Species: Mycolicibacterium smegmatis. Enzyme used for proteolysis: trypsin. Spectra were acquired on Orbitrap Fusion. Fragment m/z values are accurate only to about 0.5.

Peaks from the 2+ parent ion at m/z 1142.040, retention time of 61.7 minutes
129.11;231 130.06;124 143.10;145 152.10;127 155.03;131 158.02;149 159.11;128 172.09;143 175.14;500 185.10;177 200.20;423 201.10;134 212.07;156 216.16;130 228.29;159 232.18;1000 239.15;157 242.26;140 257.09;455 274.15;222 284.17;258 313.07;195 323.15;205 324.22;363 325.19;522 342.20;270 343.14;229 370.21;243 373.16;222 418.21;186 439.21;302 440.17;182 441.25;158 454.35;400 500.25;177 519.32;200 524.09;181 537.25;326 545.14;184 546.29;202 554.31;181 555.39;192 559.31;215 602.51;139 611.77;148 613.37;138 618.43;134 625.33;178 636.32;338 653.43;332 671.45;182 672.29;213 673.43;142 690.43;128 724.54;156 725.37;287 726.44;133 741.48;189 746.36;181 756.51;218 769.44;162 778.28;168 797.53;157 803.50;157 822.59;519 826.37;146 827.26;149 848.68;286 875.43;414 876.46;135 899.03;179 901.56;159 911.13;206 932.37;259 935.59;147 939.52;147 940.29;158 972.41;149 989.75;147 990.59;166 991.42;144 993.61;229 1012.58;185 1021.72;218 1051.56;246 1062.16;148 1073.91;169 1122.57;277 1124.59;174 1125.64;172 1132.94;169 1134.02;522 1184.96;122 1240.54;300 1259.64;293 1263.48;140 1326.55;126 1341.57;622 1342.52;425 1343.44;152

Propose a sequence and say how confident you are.
QAGITTVATVTSYDEAEQADGR
Posterior probability: 0.99

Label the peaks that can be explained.
y1: 175.14
y2: 232.18
y4: 418.21
y5: 546.29
y7: 746.36
y8: 875.43
y9: 990.59
y11: 1240.54
y12: 1341.57
b2: 200.20
b3: 257.09
b4: 370.21
b7: 671.45
y9-H2O: 972.41
b3-H2O: 239.15
b5-NH3: 454.35
b6-H2O: 554.31
b6-NH3: 555.39
b7-H2O: 653.43
b8-NH3: 725.37
b9-NH3: 826.37
a2: 172.09
a4: 342.20
prec-NH3^2: 1134.02
b8-NH3 13C: 726.44
y8 13C: 876.46
y12 13C: 1342.52

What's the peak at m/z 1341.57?
At m/z 1341.57: y12, corresponding to the last 12 residues (TSYDEAEQADGR), charge 1+.